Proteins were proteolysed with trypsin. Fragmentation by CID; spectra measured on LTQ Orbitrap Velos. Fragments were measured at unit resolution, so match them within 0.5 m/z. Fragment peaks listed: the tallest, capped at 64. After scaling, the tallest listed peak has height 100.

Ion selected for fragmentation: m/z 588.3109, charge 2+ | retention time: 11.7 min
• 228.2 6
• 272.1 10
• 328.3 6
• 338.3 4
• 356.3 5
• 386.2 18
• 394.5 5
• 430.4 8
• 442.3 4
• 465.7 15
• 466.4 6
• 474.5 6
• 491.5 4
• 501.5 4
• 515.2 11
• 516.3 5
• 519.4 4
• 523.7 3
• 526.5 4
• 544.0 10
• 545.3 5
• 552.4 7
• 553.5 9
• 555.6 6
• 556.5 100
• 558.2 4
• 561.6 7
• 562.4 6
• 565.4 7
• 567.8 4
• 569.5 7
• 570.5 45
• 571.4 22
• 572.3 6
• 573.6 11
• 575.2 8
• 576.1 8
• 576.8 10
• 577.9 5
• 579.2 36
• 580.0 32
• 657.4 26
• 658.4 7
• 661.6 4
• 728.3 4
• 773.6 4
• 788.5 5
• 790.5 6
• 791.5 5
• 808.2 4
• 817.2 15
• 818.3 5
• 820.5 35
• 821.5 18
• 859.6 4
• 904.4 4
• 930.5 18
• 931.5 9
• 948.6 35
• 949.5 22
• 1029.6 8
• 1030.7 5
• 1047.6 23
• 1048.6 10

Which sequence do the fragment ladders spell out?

The uncharged mass of the precursor at m/z 588.3109 (2+) is 1174.607 Da.

y ladder, starting at 19.018 for water plus a proton, read from the C-terminus:
y2 272.1: +253.1 = a gap that could be P + R
y3 386.2: +114.1 = N
y4 515.2: +129.0 = E
y6 657.4: +142.2 = a gap consistent with A + A
y7 820.5: +163.1 = Y
y8 948.6: +128.1 = K/Q
y9 1047.6: +99.0 = V
What remains between the final y ion and the whole peptide (MH+)? 128.0 = K/Q

Take a proton (1.007) as the start and read the b series from the N-terminus:
b2 228.2: +227.2 = a gap that could be A + R, or K/Q + V, or L/I + N
b3 356.3: +128.1 = K/Q
b4 519.4: +163.1 = Y
b? 790.5: +271.1 = a gap that could be D + R
b? 904.4: +113.9 = N
MH+ minus water minus the last b ion: 253.2 = a gap that could be P + R

Reading, N- to C-terminus: (K/Q)V(K/Q)Y(142.2 Da)EN(253.1 Da) (unresolved stretches are given as masses).

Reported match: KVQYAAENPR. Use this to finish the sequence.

Gap 142.2 -> AA (142.074)
Gap 253.1 -> PR (253.154)
Total: 1174.609 Da calculated, 1174.607 Da from the precursor.

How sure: very strong
Fragment annotation: 272.1 (y2); 386.2 (y3); 515.2 (y4); 657.4 (y6); 820.5 (y7); 948.6 (y8); 1047.6 (y9); 228.2 (b2); 356.3 (b3); 519.4 (b4); 790.5 (b7); 904.4 (b8); 930.5 (y8-H2O); 465.7 (y8-H2O²⁺); 1029.6 (y9-H2O); 338.3 (b3-H2O); 328.3 (a3); 491.5 (a4); 579.2 (parent-H2O²⁺); 516.3 (y4 M+1); 658.4 (y6 M+1); 821.5 (y7 M+1); 931.5 (y8-H2O M+1); 949.5 (y8 M+1); 1048.6 (y9 M+1)